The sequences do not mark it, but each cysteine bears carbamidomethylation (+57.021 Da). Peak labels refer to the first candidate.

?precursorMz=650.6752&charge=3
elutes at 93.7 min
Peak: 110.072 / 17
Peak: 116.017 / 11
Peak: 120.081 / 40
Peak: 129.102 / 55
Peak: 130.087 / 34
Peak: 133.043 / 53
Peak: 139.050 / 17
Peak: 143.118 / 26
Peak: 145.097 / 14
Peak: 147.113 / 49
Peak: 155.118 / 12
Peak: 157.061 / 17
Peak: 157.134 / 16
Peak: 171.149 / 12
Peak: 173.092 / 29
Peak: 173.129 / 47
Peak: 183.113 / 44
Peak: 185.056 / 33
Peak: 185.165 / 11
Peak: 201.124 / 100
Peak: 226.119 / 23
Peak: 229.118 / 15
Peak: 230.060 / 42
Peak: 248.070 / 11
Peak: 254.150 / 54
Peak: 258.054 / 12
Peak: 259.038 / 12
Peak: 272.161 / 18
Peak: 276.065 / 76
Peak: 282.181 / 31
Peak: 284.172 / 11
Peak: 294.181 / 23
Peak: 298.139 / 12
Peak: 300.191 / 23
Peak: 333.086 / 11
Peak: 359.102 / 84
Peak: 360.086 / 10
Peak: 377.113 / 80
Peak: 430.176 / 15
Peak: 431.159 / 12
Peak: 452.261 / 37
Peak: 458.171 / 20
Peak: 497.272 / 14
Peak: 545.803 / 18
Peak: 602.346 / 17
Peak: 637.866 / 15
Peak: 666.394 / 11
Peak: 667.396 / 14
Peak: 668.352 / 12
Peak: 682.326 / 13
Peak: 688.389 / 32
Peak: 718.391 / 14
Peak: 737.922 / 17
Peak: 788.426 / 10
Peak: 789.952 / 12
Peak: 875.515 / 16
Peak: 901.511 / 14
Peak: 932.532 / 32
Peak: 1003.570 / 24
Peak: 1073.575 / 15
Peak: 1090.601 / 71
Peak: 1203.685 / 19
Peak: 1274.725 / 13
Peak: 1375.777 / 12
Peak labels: 120.081 -> immonium F, 129.102 -> y1-H2O, 130.087 -> y1-NH3, 133.043 -> a1, 145.097 -> internal-TA-CO, 147.113 -> y1, 173.092 -> internal-TA, 173.129 -> internal-TV-CO, 183.113 -> internal-TV-H2O, 201.124 -> internal-TV, 226.119 -> internal-AGP, 248.070 -> a2, 254.150 -> internal-VTA-H2O, 258.054 -> b2-H2O, 272.161 -> internal-VTA, 276.065 -> b2, 282.181 -> internal-TVV-H2O, 294.181 -> y2, 300.191 -> internal-TVV, 359.102 -> b3-H2O, 377.113 -> b3, 458.171 -> b4-H2O, 545.803 -> y10^2+, 602.346 -> y11^2+, 637.866 -> y12^2+, 688.389 -> y13^2+, 737.922 -> y14^2+, 875.515 -> y7, 932.532 -> y8, 1003.570 -> y9, 1073.575 -> y10-NH3, 1090.601 -> y10, 1203.685 -> y11, 1274.725 -> y12, 1375.777 -> y13
Plausible peptides:
1. CDTVVTAISAGPRTLNFK (very strong)
Formula: C84H140N24O27S
Explained intensity: 73%
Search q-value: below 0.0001
Source protein: Probable arginine--tRNA ligase, mitochondrial (Rars2, Q3U186)
Order not fixed by the main ion series: C1-D2, P12-N16

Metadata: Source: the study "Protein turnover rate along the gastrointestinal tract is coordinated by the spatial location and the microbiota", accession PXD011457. The sample comes from Mus musculus. Sample conditions: fraction: SAX fraction pH 11. The proteins were cleaved with trypsin. Fragmentation technique: HCD.